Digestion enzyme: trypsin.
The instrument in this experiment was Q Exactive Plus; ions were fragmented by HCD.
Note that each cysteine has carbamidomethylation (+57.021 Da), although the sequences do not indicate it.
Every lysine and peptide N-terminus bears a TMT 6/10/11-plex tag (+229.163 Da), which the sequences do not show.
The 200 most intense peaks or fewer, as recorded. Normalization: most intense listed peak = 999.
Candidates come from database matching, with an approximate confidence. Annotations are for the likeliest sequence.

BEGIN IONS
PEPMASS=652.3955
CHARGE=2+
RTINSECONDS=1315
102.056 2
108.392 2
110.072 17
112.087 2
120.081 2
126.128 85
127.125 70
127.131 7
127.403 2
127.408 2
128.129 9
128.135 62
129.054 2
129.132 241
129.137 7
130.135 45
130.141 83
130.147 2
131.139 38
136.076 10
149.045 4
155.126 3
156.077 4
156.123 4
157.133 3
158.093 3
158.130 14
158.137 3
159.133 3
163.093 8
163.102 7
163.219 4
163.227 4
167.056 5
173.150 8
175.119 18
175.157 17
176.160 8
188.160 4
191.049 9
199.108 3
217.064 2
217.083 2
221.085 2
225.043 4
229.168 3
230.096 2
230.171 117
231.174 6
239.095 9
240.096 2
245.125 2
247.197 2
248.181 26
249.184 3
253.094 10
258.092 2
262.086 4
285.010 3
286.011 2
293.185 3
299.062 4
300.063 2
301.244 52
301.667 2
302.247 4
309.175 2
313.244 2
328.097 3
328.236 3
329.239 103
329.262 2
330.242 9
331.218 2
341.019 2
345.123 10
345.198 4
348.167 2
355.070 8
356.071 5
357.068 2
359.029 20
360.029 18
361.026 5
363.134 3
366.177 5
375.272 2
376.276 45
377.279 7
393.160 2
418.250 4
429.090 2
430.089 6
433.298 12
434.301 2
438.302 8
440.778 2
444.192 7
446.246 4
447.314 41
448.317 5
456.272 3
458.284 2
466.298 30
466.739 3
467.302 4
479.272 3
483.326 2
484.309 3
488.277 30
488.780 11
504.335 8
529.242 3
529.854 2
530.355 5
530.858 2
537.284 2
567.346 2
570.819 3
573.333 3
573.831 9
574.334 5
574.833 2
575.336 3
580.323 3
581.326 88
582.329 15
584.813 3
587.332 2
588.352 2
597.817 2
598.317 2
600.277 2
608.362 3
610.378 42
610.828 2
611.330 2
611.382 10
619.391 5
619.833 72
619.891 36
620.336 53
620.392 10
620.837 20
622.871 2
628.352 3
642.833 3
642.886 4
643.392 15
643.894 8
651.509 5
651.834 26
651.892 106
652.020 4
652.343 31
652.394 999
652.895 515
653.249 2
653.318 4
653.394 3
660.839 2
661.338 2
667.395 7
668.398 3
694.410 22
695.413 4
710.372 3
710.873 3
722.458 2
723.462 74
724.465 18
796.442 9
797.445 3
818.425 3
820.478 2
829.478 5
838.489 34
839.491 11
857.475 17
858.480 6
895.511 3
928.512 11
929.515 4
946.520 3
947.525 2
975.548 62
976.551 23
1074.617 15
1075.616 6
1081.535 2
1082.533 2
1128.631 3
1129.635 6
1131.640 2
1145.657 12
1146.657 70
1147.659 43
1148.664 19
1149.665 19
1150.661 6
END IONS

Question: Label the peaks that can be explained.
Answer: 376.28 y1 +K, 447.31 y2 +A, 610.38 y3 +Y, 723.46 y4 +L, 838.49 y5 +D, 975.55 y6 +H, 488.28 y6(2+), 329.24 b1 +V, 466.30 b2 +H, 581.33 b3 +D, 694.41 b4 +L, 857.48 b5 +Y, 928.51 b6 +A, 820.48 y5-H2O, 479.27 y6-H2O(2+), 301.24 a1, 438.30 a2, 829.48 a5, 643.39 prec-H2O(2+), 652.39 prec(2+), 253.09 internal HD, 366.18 internal HDL, 529.24 internal HDLY, 110.07 imm(H), 136.08 imm(Y), 230.17 intact tag, 126.13 reporter ion, 127.13 reporter ion, 127.13 reporter ion, 128.13 reporter ion, 128.14 reporter ion, 129.13 reporter ion, 129.14 reporter ion, 130.14 reporter ion, 130.14 reporter ion, 130.15 reporter ion, 131.14 reporter ion, 231.17 intact tag iso1, 302.25 a1 iso1, 330.24 b1 iso1, 377.28 y1 iso1, 448.32 y2 iso1, 467.30 b2 iso1, 488.78 y6(2+) iso1, 582.33 b3 iso1, 611.38 y3 iso1, 643.89 prec-H2O(2+) iso1, 652.90 prec(2+) iso1, 653.39 prec(2+) iso2, 695.41 b4 iso1, 724.47 y4 iso1, 839.49 y5 iso1, 858.48 b5 iso1, 929.52 b6 iso1, 976.55 y6 iso1

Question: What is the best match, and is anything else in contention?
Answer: VHDLYAK
Probability correct: 0.99